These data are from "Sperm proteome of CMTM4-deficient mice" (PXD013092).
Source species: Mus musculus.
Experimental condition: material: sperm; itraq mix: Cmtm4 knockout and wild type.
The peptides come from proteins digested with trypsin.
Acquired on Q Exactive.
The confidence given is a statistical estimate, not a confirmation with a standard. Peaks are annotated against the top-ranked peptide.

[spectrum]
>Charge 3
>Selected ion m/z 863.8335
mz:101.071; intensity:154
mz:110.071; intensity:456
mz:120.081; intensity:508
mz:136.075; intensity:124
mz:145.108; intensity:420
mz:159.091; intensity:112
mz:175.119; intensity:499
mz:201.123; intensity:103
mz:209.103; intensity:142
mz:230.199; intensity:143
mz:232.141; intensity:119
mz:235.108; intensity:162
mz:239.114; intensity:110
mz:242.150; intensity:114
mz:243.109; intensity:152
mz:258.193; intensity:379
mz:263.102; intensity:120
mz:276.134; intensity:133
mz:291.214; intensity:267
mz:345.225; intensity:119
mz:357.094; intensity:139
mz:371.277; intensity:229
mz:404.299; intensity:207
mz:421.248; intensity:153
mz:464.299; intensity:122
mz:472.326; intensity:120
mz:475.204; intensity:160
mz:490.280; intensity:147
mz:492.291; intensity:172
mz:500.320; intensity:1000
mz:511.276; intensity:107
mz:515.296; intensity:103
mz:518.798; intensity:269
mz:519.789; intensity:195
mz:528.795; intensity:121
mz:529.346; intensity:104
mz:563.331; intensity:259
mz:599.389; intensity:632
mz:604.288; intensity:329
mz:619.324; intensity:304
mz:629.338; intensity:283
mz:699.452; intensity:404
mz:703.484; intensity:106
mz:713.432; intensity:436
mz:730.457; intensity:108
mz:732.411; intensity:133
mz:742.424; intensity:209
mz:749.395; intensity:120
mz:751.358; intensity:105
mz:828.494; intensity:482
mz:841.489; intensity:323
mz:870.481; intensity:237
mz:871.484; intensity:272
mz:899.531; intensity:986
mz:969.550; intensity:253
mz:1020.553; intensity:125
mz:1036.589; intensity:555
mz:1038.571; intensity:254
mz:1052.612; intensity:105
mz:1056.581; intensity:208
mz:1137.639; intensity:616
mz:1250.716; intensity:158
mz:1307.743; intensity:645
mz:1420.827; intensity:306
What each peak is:
y(1) +R	175.12
y(4) +QLL	529.35
y(6) +AV	699.45
y(7) +E	828.49
y(8) +A	899.53
y(9) +H	1036.59
y(9)^2	518.80
y(10) +T	1137.64
y(11) +L	1250.72
y(12) +G	1307.74
y(13) +L	1420.83
b(1) +(+144.10)-L	258.19
b(2) +L	371.28
b(3) +E	500.32
b(4) +V	599.39
b(5) +N	713.43
b(6) +Q	841.49
b(7) +Q	969.55
b(8) +S	1056.58
b(8)-H2O	1038.57
a(1)	230.20
a(3)	472.33
int. SL	201.12
int. HA	209.10
int. TH	239.11
int. QL	242.15
int. NQ	243.11
Imm-Q	101.07
Imm-H	110.07
intact tag	145.11
Rank 1: (+144.10)-LLEVNQQSLLGLTHAEAVQLLR - very high
Modifications: an iTRAQ 4-plex tag on the N-terminus
Molecular formula: C112[13C]3H197N32[15N]O34
Bonds covered: 18 of 21
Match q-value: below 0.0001
From protein: Protein scribble homolog (Scrib, Q80U72)
Neutral mass: 2588.479 Da